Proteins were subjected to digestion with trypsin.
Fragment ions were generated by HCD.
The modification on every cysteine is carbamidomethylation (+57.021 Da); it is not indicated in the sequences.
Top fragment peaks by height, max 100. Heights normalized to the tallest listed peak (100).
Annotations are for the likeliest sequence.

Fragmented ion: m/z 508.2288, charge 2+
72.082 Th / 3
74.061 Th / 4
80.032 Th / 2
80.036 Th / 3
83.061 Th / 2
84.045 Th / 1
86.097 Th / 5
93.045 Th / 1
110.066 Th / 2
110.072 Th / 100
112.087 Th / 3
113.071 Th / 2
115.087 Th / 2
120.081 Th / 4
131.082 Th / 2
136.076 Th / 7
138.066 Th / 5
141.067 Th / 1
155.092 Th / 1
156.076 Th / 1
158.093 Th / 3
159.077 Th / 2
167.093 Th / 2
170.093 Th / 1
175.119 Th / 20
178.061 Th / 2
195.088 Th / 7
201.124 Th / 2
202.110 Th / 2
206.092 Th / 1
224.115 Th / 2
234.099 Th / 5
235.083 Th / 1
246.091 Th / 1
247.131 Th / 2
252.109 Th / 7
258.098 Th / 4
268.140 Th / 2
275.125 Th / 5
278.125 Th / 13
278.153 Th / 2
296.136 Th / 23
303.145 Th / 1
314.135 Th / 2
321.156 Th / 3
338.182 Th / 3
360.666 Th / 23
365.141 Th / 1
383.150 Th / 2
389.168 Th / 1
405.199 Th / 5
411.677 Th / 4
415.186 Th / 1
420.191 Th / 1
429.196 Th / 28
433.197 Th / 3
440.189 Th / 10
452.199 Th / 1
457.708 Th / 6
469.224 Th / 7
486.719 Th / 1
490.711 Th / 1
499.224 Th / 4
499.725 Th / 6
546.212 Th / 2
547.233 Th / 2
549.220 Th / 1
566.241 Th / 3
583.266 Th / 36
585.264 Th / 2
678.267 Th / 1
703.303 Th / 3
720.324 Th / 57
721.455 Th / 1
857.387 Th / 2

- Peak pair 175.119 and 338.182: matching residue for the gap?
  Between the peaks lies a gap of 163.063, matching tyrosine (Y), for which the residue mass is 163.063.

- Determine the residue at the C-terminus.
  Arginine, i.e. R.

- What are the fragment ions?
  175.119 is y1, 338.182 is y2, 469.224 is y3, 583.266 is y4, 720.324 is y5, 360.666 is y5(2+), 857.387 is y6, 429.196 is y6(2+), 457.708 is y7(2+), 159.077 is b2, 296.136 is b3, 433.197 is b4, 547.233 is b5, 158.093 is y1-NH3, 321.156 is y2-NH3, 452.199 is y3-NH3, 566.241 is y4-NH3, 703.303 is y5-NH3, 141.067 is b2-H2O, 278.125 is b3-H2O, 415.186 is b4-H2O, 74.061 is a1, 131.082 is a2, 268.140 is a3, 405.199 is a4, 499.224 is precursor-H2O(2+), 499.725 is precursor-NH3(2+), 167.093 is internal GH-CO, 195.088 is internal GH, 224.115 is internal HN-CO, 246.091 is internal NM, 247.131 is internal HH-CO, 252.109 is internal HN, 275.125 is internal HH, 383.150 is internal HNM, 389.168 is internal HHN, 546.212 is internal HNMY, 110.072 is imm(H), 112.087 is imm(R-NH3), 136.076 is imm(Y)

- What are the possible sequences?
  TGHHNMYR
Estimated probability: 0.99

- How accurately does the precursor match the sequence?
  The calculated m/z is 508.2300, so the error is -2.3 ppm.

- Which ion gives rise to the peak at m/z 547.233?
  The ion at m/z 547.233 is b5, corresponding to the first 5 residues (TGHHN), charge 1+.

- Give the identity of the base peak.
  m/z 110.072 is labelled imm(H), which refers to the immonium ion of histidine.